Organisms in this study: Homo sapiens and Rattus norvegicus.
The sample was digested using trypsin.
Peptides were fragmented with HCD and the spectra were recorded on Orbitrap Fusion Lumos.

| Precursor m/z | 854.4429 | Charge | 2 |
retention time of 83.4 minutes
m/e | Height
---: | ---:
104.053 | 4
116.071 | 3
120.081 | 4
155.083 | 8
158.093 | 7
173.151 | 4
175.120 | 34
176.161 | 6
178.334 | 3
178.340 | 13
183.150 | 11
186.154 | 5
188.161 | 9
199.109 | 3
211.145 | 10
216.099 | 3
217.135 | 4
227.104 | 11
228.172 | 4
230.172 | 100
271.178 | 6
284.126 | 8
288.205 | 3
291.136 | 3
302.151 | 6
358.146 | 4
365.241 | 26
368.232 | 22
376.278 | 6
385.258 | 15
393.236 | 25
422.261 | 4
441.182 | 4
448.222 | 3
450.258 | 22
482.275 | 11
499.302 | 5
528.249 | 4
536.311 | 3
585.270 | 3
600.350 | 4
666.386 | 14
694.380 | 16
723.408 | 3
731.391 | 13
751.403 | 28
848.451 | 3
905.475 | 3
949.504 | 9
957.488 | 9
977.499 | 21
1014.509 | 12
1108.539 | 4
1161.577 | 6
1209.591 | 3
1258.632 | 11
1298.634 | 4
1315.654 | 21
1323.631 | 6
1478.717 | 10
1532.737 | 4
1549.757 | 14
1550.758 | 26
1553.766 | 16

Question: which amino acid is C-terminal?
Arginine (R).

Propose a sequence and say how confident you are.
(tmt)-YGPFGPEMTNPLR, probability 0.99

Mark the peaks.
104.053 [Imm-M], 120.081 [Imm-F], 155.083 [GP internal], 158.093 [y1-NH3+], 175.120 [y1+], 183.150 [PL-CO internal], 199.109 [PE-CO internal], 211.145 [PL internal], 216.099 [TN internal], 227.104 [PE internal], 230.172 [whole tag], 271.178 [y2-NH3+], 284.126 [GPE internal], 288.205 [y2+], 302.151 [GPF internal], 358.146 [PEM internal], 365.241 [a1+], 368.232 [y3-NH3+], 385.258 [y3+], 393.236 [b1+], 422.261 [a2+], 450.258 [b2+], 482.275 [y4-NH3+], 499.302 [y4+], 528.249 [PFGPE internal], 600.350 [y5+], 666.386 [a4+], 694.380 [b4+], 723.408 [a5+], 731.391 [y6+], 751.403 [b5+], 848.451 [b6+], 949.504 [a7+], 957.488 [y8+], 977.499 [b7+], 1014.509 [y9+], 1108.539 [b8+], 1161.577 [y10+], 1209.591 [b9+], 1258.632 [y11+], 1298.634 [y12-NH3+], 1315.654 [y12+], 1323.631 [b10+]

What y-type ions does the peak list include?
y1, y2, y3, y4, y5, y6, y8, y9, y10, y11 and y12.

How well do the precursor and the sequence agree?
Calculation gives m/z 854.4399, hence an error of +3.5 ppm.